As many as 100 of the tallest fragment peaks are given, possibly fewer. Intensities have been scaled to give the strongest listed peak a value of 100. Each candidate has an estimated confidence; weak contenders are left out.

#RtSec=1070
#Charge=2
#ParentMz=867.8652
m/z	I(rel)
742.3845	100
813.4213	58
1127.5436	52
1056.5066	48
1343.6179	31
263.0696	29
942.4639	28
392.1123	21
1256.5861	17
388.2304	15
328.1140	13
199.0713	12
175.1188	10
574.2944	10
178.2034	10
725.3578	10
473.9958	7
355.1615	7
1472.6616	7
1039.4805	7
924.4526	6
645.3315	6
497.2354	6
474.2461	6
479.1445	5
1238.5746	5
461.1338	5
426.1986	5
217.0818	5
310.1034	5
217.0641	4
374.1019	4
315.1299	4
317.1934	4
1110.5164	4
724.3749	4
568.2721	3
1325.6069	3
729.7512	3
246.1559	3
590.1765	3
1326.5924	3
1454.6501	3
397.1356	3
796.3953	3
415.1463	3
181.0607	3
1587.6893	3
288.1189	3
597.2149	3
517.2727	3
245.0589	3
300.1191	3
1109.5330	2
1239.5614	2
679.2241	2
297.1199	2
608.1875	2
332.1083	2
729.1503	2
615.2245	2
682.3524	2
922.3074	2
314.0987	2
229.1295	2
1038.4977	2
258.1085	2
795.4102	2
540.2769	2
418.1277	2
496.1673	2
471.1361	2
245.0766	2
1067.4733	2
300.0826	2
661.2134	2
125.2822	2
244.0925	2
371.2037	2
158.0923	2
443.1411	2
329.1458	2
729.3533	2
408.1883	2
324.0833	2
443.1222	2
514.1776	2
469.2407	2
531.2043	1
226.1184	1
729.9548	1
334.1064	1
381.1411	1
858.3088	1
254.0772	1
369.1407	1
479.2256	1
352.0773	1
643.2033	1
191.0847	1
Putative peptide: M[Oxidation]DESEANEAPAGEAAAR (0.99)
Calculated mass: 1733.7163 Da | Matched intensity: 87% | Backbone bonds with an ion: 16 of 16 | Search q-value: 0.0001 | Protein: Oxidation resistance protein 1 (Oxr1, Q4KMM3) | Organism: Mus musculus | Observed mass: 1733.716 Da | Stretches of unproven order: none
Ion assignments:
mz,ion
742.3845,y8
813.4213,y9
1127.5436,y12
1056.5066,y11
1343.6179,y14
263.0696,b2
942.4639,y10
392.1123,b3
1256.5861,y13
388.2304,y4
328.1140,b3-CH4SO
199.0713,b2-CH4SO
175.1188,y1
574.2944,y6
725.3578,y8-NH3
355.1615,int PAGE
1472.6616,y15
1039.4805,y11-NH3
924.4526,y10-H2O
645.3315,y7
497.2354,int PAGEAA
479.1445,b4
1238.5746,y13-H2O
461.1338,b4-H2O
426.1986,int PAGEA
217.0818,int ES
374.1019,b3-H2O
315.1299,int EAN
317.1934,y3
1110.5164,y12-NH3
724.3749,y8-H2O
1325.6069,y14-H2O
246.1559,y2
590.1765,b5-H2O
1326.5924,y14-NH3
1454.6501,y15-H2O
796.3953,y9-NH3
415.1463,b4-CH4SO
1587.6893,y16
288.1189,int SEA
517.2727,y5
245.0589,b2-H2O
1109.5330,y12-H2O
1239.5614,y13-NH3
679.2241,b6
297.1199,int EAN-H2O
608.1875,b5
332.1083,int DES
615.2245,b6-CH4SO
922.3074,b8
314.0987,int DES-H2O
229.1295,y2-NH3
1038.4977,y11-H2O
258.1085,int AGE
795.4102,y9-H2O
245.0766,int DE
661.2134,b6-H2O
244.0925,int NE
371.2037,y4-NH3
158.0923,y1-NH3
329.1458,int AGEA
226.1184,int PAG
858.3088,b8-CH4SO

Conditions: Sample source (organism): Mus musculus. Conditions of this sample: run type: fraction series; material: liver; genotype: Hlcs floxed; time: 24 h fasted; tmt mix: eGFP-injected control and iCre-injected Hlcs liver knockout; fraction: 19. Proteolysis was carried out with trypsin. Note that the data were acquired on Orbitrap Fusion Lumos with HCD fragmentation.